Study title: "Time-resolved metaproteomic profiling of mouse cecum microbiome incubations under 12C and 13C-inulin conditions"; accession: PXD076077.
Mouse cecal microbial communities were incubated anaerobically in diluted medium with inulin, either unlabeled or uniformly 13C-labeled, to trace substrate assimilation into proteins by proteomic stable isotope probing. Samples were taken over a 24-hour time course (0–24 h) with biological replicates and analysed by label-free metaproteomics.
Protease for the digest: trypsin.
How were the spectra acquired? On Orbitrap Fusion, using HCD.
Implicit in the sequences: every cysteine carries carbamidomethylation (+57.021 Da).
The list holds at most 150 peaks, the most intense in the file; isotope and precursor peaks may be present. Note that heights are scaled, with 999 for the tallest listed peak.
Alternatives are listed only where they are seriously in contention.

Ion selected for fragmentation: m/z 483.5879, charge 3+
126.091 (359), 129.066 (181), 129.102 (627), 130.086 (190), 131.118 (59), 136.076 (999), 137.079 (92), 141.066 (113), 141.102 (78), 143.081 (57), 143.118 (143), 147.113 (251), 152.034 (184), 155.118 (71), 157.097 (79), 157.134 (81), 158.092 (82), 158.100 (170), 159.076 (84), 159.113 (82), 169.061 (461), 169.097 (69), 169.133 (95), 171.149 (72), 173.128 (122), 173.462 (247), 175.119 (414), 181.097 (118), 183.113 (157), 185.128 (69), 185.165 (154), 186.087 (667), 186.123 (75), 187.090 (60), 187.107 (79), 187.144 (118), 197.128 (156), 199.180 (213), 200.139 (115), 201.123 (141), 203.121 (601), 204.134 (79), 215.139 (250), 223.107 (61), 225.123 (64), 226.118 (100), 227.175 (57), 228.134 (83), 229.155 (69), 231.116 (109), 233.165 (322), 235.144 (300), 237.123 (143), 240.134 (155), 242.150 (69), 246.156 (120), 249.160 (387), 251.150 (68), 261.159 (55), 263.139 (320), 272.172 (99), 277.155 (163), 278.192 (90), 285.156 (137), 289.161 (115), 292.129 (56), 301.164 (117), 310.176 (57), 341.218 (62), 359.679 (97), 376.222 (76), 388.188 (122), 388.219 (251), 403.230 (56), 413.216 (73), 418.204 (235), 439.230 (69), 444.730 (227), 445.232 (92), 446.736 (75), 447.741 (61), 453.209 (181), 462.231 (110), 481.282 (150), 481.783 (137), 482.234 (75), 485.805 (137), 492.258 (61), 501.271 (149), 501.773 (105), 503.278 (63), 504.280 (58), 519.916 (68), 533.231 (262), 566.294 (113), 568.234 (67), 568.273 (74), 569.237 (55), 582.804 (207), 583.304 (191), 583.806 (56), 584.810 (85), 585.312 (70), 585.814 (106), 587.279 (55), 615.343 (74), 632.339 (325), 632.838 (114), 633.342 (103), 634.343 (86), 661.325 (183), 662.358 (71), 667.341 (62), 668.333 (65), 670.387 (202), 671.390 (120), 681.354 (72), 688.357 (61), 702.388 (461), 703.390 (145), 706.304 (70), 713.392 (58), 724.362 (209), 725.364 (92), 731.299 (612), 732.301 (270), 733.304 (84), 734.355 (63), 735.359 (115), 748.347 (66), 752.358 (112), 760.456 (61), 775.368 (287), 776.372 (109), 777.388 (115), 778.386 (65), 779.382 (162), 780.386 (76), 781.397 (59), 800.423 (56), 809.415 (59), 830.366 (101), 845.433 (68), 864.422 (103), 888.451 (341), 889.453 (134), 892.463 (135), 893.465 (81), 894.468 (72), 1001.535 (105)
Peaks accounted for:
* 175.12 = y1
* 289.16 = y3
* 418.20 = y4
* 533.23 = y5
* 661.33 = y6
* 775.37 = y7
* 388.19 = y7^2+
* 888.45 = y8
* 444.73 = y8^2+
* 1001.54 = y9
* 501.27 = y9^2+
* 582.80 = y10^2+
* 632.34 = y11^2+
* 186.09 = b2
* 285.16 = b3
* 169.06 = b2-17
* 158.09 = a2
* 341.22 = internal-ILN
* 376.22 = internal-VYI
* 504.28 = internal-QVYI
* 136.08 = imm. Y
* 137.08 = imm. Y iso1
* 187.09 = b2 iso1
* 445.23 = y8^2+ iso1
* 501.77 = y9^2+ iso1
* 583.30 = y10^2+ iso1
* 583.81 = y10^2+ iso2
* 632.84 = y11^2+ iso1
* 633.34 = y11^2+ iso2
* 776.37 = y7 iso1
* 889.45 = y8 iso1
Best candidate: GQVYILNKDEGGR
How sure: 0.99
PTMs: none
Chemical formula: C62H101N19O21
Intensity explained: 30%
Stretches of unproven order: G1-Q2